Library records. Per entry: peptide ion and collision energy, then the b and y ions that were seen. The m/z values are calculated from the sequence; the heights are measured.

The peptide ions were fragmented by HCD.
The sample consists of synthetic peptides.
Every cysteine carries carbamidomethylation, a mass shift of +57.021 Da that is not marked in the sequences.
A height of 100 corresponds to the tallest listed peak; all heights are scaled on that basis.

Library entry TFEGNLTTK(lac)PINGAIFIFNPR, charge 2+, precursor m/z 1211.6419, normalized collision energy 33
175.119	13	y1
249.123	13	b2
272.172	21	y2
378.166	4	b3
386.215	13	y3
533.283	17	y4
646.367	8	y5
662.314	10	b6
763.362	4	b7
793.436	17	y6
864.410	3	b8
906.520	7	y7
1034.578	10	y9
1148.621	14	y10
1358.758	100	y12
1558.874	12	y13
1659.922	10	y14
1760.969	8	y15

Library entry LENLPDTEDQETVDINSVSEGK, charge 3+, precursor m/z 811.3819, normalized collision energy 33
147.113	24	y1
204.134	24	y2
243.134	50	b2
333.177	12	y3
357.177	97	b3
420.209	56	y4
470.261	31	b4
519.277	13	y5
606.309	27	y6
720.352	54	y7
833.436	25	y8
948.463	100	y9
1047.532	38	y10
1148.579	27	y11
1155.516	11	b10

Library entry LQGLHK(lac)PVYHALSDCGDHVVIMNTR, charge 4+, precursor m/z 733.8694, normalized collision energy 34
175.119	32	y1
242.150	17	b2
276.167	6	y2
299.171	14	b3
375.219	7	b6^2
390.210	7	y3
473.279	4	b8^2
485.269	4	y8^2
521.250	15	y4
549.314	6	b5
623.341	12	b10^2
634.334	38	y5
658.859	8	b11^2
696.331	22	y18^3
733.403	100	y6
749.430	18	b6
816.431	8	b14^2
832.471	32	y7
945.552	10	b8
969.530	9	y8
1108.615	16	b9

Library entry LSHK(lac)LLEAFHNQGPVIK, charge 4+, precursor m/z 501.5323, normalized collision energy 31
147.113	100	y1
169.595	1	b3^2
180.104	5	b4^3
201.123	13	b2
228.663	9	y4^2
260.197	51	y2
269.653	9	b4^2
298.171	3	y8^3
326.195	16	b5^2
338.182	31	b3
347.194	1	y9^3
359.265	9	y3
378.224	6	y7^2
382.737	3	b6^2
446.754	54	y8^2
447.258	29	b7^2
456.318	17	y4
513.340	24	y5
520.288	32	y9^2
538.298	98	b4
555.806	69	y10^2
556.311	31	b9^2
601.669	6	y15^3
620.328	66	y11^2
630.679	51	y16^3
641.398	21	y6
651.382	100	b5
676.870	46	y12^2
681.862	2	b11^2
733.412	9	y13^2
755.441	54	y7
764.466	20	b6
774.402	14	b13^2
833.470	25	y14^2
872.462	7	b15^2
892.500	25	y8
893.509	9	b7
964.546	6	b8
1039.568	5	y9
1110.605	9	y10
1111.615	2	b9

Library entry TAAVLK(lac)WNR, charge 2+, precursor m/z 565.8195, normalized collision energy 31
173.092	78	b2
175.119	48	y1
244.129	100	b3
289.162	16	y2
338.182	21	y4^2
343.198	19	b4
394.724	10	y5^2
444.259	1	y6^2
475.241	47	y3
478.764	1	b8^2
675.357	65	y4
788.441	97	y5
887.510	47	y6
958.547	55	y7
1029.584	6	y8

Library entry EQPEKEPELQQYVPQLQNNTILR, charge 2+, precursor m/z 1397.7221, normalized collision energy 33
175.119	18	y1
741.341	13	b6
858.479	10	y7
1196.675	100	y10
1269.172	15	y21^2
1295.743	10	y11
1458.806	11	y12

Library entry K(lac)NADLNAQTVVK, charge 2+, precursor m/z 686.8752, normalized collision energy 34
147.113	54	y1
246.181	57	y2
315.166	100	b2
345.250	21	y3
386.203	55	b3
400.201	8	b7^2
446.297	37	y4
464.230	15	b8^2
501.230	33	b4
574.356	17	y5
614.314	6	b5
645.393	42	y6
728.357	6	b6
759.436	44	y7
799.394	7	b7
872.520	57	y8
927.453	8	b8
987.547	62	y9
1058.584	97	y10
1172.627	55	y11

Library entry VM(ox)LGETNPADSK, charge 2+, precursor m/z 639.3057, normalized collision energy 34
147.113	58	y1
234.145	42	y2
247.111	74	b2
349.172	17	y3
360.195	15	b3
517.262	78	y5
732.352	28	y7
861.395	12	y8
918.416	81	y9
1031.500	100	y10

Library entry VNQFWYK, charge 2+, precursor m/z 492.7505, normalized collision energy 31
147.113	69	y1
214.119	46	b2
310.176	91	y2
342.177	14	b3
386.195	2	y5^2
443.216	4	y6^2
489.246	4	b4
496.255	73	y3
643.324	55	y4
675.325	1	b5
771.382	62	y5
885.425	100	y6

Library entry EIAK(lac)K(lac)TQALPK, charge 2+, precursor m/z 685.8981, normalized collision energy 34
147.113	90	y1
243.134	20	b2
244.166	100	y2
357.250	11	y3
428.287	8	y4
556.345	7	y5
657.393	32	y6
857.509	47	y7
1057.625	19	y8
1128.662	31	y9

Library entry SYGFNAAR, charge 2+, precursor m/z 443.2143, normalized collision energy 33
175.119	19	y1
246.156	2	y2
251.103	8	b2
289.656	1	y5^2
308.124	4	b3
317.193	4	y3
399.698	1	y7^2
431.236	14	y4
578.305	12	y5
635.326	100	y6
798.389	3	y7